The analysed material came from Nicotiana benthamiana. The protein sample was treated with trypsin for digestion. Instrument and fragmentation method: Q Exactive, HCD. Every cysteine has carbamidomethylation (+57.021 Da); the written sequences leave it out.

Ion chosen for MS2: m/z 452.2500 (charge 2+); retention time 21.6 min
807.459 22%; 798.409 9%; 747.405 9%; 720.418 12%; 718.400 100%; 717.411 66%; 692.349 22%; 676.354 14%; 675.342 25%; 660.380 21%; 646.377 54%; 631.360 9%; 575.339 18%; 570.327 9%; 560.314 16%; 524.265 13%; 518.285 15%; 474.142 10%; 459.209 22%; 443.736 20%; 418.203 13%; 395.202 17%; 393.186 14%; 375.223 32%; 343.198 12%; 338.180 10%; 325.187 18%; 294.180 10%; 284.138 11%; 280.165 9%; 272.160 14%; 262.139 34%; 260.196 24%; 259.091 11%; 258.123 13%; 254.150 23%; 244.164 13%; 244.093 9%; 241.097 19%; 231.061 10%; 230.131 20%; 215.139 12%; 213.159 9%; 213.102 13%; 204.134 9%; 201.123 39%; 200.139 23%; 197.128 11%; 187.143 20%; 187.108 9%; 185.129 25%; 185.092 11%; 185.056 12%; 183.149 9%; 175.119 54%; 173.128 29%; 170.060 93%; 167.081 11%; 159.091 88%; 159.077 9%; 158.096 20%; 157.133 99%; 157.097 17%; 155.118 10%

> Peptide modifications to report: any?
The answer is no.

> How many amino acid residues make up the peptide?
Residue count: 8.

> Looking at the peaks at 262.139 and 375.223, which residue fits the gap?
With a residue mass of 113.084, leucine or isoleucine (L/I) matches the gap of 113.084.

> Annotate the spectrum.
{"262.139": "y_2", "375.223": "y_3", "575.339": "y_5", "646.377": "y_6", "717.411": "y_7", "258.123": "b_2", "230.131": "a_2", "443.736": "prec-NH3 2+", "254.150": "int ASI-H2O", "272.160": "int ASI", "343.198": "int AASI", "159.091": "immonium W"}

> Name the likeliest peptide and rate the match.
- WAASIIDK [0.98]

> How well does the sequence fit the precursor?
The computed m/z is 452.2504; the error is therefore -0.8 ppm.

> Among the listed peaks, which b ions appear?
b2.